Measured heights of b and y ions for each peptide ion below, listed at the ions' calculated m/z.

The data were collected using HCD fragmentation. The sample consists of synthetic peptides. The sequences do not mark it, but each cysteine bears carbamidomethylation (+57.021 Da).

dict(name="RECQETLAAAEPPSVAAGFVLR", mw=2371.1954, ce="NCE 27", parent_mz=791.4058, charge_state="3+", mz=[175.119,288.203,387.271,402.669,459.211,494.729,508.798,530.248,557.324,565.767,591.361,630.288,662.398,703.283,733.436,804.331,832.504,891.428,917.415,919.536,988.452,1016.589,1059.489,1113.641,1130.526,1242.684,1259.568,1313.721], intensity=[2,1,1,3,9,23,7,18,100,4,3,1,4,2,8,5,2,1,7,3,15,15,11,54,8,6,45,3], assignment=["y1","y2","y3","b6 2+","b7 2+","b8 2+","y10 2+","b9 2+","y11 2+","b10 2+","y5","b11 2+","y6","b5","y7","b6","y8","b17 2+","b7","y9","b8","y10","b9","y11","b10","y12","b11","y13"])

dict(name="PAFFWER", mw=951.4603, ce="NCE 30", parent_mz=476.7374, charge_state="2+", mz=[169.097,175.119,304.162,316.166,319.158,392.692,490.241,637.309,649.313,784.378,855.415], intensity=[55,13,4,13,1,1,22,41,1,100,85], assignment=["b2","y1","y2","b3","y4 2+","y5 2+","y3","y4","b5","y5","y6"])

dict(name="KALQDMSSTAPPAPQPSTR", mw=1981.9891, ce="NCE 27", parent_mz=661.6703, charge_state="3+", mz=[175.119,313.223,343.185,427.230,460.251,475.756,511.275,685.363,687.349,756.400,853.453,892.436,950.505,962.461,1033.498], intensity=[4,3,6,5,4,100,2,15,2,4,21,4,20,2,22], assignment=["y1","b3","y6 2+","y8 2+","y4","y9 2+","y10 2+","y6","b6","y7","y8","y17 2+","y9","b9","b10"])

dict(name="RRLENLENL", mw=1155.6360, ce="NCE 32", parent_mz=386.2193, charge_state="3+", mz=[132.102,157.108,213.650,278.172,335.193,391.735,456.257,513.278,555.336,669.379,911.506], intensity=[31,1,2,21,100,37,54,36,2,7,3], assignment=["y1","b2 2+","b3 2+","b4 2+","b5 2+","b6 2+","b7 2+","b8 2+","b4","b5","b7"])

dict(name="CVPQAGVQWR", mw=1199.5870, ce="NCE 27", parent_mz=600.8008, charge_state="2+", mz=[175.119,260.106,361.198,422.725,471.251,485.218,489.257,520.785,556.255,588.325,645.347,716.384,844.442,941.495], intensity=[1,19,1,1,100,1,2,1,1,1,7,12,4,72], assignment=["y1","b2","y2","y7 2+","y8 2+","b4","y3","y9 2+","b5","y4","y5","y6","y7","y8"])

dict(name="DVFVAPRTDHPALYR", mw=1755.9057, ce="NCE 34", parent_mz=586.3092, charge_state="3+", mz=[175.119,215.103,310.182,338.182,362.171,378.711,451.266,461.239,501.256,522.303,532.277,564.799,613.325,619.356,648.844,698.378,756.415,771.912,972.490,1001.505,1138.564], intensity=[57,42,35,5,21,2,11,3,2,15,2,3,32,31,76,81,27,100,3,6,4], assignment=["y1","b2","y5 2+","y2","b3","y6 2+","y3","b4","b9 2+","y4","b5","y9 2+","y10 2+","y5","y11 2+","y12 2+","y6","y13 2+","y8","b9","b10"])

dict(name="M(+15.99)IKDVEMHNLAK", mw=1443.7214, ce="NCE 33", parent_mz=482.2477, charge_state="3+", mz=[147.113,195.114,218.150,261.127,291.672,331.234,357.192,366.683,389.222,421.713,445.277,471.247,500.733,504.249,528.761,557.755,582.336,592.808,603.317,614.297,649.350,649.815,713.376,732.360,842.419,863.400,941.487,1056.514], intensity=[67,1,30,18,28,10,35,4,3,6,40,13,38,21,20,100,46,44,17,31,6,9,24,20,13,16,5,9], assignment=["y1","b3 2+","y2","b2","y5 2+","y3","y6 2+","b6 2+","b3","y7 2+","y4","y8 2+","b8 2+","b4","y9 2+","b9 2+","y5","y10 2+","b5","b10 2+","y11 2+","b11 2+","y6","b6","y7","b7","y8","y9"])

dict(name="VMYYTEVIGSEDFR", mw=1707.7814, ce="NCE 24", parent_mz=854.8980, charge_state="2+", mz=[175.119,231.116,322.187,394.180,437.214,557.243,566.257,576.780,653.289,658.291,710.310,739.844,787.333,805.364,823.394,886.401,922.463,999.486,1051.505,1056.507,1152.553,1315.616,1478.680], intensity=[3,38,15,26,5,7,6,1,21,5,100,6,18,4,69,19,38,7,35,3,58,36,31], assignment=["y1","b2","y2","b3","y3","b4","y4","y10 2+","y5","b5","y6","y12 2+","b6","y13 2+","y7","b7","y8","b8","y9","b9","y10","y11","y12"])

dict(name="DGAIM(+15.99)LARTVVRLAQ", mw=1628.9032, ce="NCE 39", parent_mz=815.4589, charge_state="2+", mz=[147.076,173.056,218.114,244.093,331.198,357.177,422.721,471.796,473.245,487.299,504.212,507.314,563.856,586.367,617.296,650.364,685.436,693.916,706.906,742.424,757.945,786.483,942.584,945.482,1013.621,1044.551,1143.619], intensity=[35,33,18,100,3,19,1,4,2,9,3,5,14,8,1,4,16,2,1,3,8,25,1,1,1,1,1], assignment=["y1","b2","y2","b3","y3","b4","b8 2+","y8 2+","b9 2+","y4","b5","y9 2+","y10 2+","y5","b6","b12 2+","y6","y12 2+","b13 2+","b14 2+","y14 2+","y7","y8","b9","y9","b10","b11"])

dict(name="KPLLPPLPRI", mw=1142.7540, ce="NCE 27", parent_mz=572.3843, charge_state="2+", mz=[132.102,226.155,339.239,346.726,385.256,452.323,506.837,508.337,549.376,595.393,692.445,805.529,918.614,1015.666], intensity=[2,9,9,6,3,46,2,7,2,6,100,15,13,18], assignment=["y1","b2","b3","y6 2+","y3","b4","b9 2+","y9 2+","b5","y5","y6","y7","y8","y9"])

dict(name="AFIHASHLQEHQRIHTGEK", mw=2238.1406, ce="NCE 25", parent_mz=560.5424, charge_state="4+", mz=[147.113,219.113,332.197,369.200,382.696,439.238,469.256,484.767,492.595,503.267,519.267,538.282,540.293,553.297,567.292,567.788,590.971,617.818,636.658,655.338,674.352,681.847,698.352,723.375,738.389,764.384,850.435,885.953], intensity=[6,32,6,2,7,5,7,2,13,2,2,5,3,7,7,2,22,9,100,2,86,16,21,8,10,4,2,6], assignment=["y1","b2","b3","y9 3+","b7 2+","b8 2+","b4","y8 2+","y12 3+","b9 2+","b13 3+","y13 3+","b5","y9 2+","y14 3+","b10 2+","y15 3+","y10 2+","y16 3+","b17 3+","y17 3+","y11 2+","b18 3+","y18 3+","y12 2+","b7","y14 2+","y15 2+"])

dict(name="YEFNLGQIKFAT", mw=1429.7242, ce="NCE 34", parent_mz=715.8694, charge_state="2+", mz=[120.066,191.103,293.113,338.171,440.182,466.266,496.282,554.225,579.350,634.338,656.340,667.309,724.330,764.430,852.389,877.514,965.473,991.557,1093.568,1138.625,1240.636,1267.668,1311.673], intensity=[15,7,100,3,10,36,1,9,11,1,4,7,2,16,3,5,2,6,1,6,2,1,1], assignment=["y1","y2","b2","y3","b3","y4","y9 2+","b4","y5","y11 2+","b11 2+","b5","b6","y7","b7","y8","b8","y9","b9","y10","b10","y11","b11"])